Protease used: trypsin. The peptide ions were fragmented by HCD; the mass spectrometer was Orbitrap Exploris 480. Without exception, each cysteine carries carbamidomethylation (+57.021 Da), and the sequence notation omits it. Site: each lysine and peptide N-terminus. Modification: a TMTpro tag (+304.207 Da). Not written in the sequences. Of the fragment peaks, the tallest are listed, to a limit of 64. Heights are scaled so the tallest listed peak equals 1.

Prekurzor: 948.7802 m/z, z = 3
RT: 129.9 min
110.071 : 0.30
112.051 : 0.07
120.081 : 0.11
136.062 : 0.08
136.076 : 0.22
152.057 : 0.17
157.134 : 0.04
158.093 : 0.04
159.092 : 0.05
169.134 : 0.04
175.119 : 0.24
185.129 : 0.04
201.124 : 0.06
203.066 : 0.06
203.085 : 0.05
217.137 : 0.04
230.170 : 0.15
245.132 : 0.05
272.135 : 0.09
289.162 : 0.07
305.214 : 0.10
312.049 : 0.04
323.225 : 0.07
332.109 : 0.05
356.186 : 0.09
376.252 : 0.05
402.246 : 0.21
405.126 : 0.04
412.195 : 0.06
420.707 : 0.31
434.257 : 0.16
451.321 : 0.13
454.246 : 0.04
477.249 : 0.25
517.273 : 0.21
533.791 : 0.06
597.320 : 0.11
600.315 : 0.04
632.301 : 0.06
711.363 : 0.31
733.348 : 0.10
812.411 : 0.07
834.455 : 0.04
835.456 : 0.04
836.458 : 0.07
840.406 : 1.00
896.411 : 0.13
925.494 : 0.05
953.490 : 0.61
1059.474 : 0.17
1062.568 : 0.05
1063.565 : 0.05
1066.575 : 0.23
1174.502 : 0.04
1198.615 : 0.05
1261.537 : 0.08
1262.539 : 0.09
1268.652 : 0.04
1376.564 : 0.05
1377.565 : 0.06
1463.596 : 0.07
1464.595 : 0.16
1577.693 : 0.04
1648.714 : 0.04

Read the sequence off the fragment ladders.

Precursor m/z 948.7802, charge 3+, neutral mass 2843.319 Da.

From the C-terminus, the y series, with water plus one proton (19.018) as its origin:
y1 175.119: +156.101 = R
y2 289.162: +114.043 = N
y3 402.246: +113.084 = L/I
y4 517.273: +115.027 = D
y5 632.301: +115.028 = D
y6 733.348: +101.047 = T
y7 896.411: +163.063 = Y
y8 1059.474: +163.063 = Y
y9 1174.502: +115.028 = D
y10 1261.537: +87.035 = S
y11 1376.564: +115.027 = D
y12 1463.596: +87.032 = S
Last y ion to whole peptide (MH+): 1380.73 = a gap that this step does not resolve

The b ions, taken from the N-terminus, build up from a proton (1.007):
b1 434.257: +433.250 = E with the terminal +304.21
b2 597.320: +163.063 = Y
b3 711.363: +114.043 = N
b4 840.406: +129.043 = E
b5 953.490: +113.084 = L/I
b6 1066.575: +113.085 = L/I
b8 1268.652: +202.077 = possibly A + M, or D + S, or T + T (order not shown)

Across the two ladders, b 1268.652 to the complement of y 1463.596: 113.09 = L/I

What the steps support is EYNELL<gap 202.077>LSDSDYYTDDLNR; they leave the rest open. Any L could be I.

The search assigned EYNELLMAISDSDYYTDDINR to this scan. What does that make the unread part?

MA accounts for the 202.077 gap (calc. 202.078).
Calculated mass 2843.313 Da; observed 2843.319 Da.

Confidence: 99%
Peak identities: 136.076 is imm. Y, 157.134 is int(AI-CO), 158.093 is y1-NH3+, 175.119 is y1+, 185.129 is int(AI), 201.124 is int(IS), 203.066 is int(SD), 203.085 is int(MA), 217.137 is int(LM-CO), 245.132 is int(LM), 272.135 is y2-NH3+, 289.162 is y2+, 305.214 is whole tag, 332.109 is int(TDD), 402.246 is y3+, 405.126 is int(SDSD), 434.257 is b1+, 517.273 is y4+, 597.320 is b2+, 632.301 is y5+, 711.363 is b3+, 733.348 is y6+, 812.411 is a4+, 840.406 is b4+, 896.411 is y7+, 925.494 is a5+, 953.490 is b5+, 1059.474 is y8+, 1066.575 is b6+, 1174.502 is y9+, 1261.537 is y10+, 1262.539 is y10+ M+1, 1268.652 is b8+, 1376.564 is y11+, 1377.565 is y11+ M+1, 1463.596 is y12+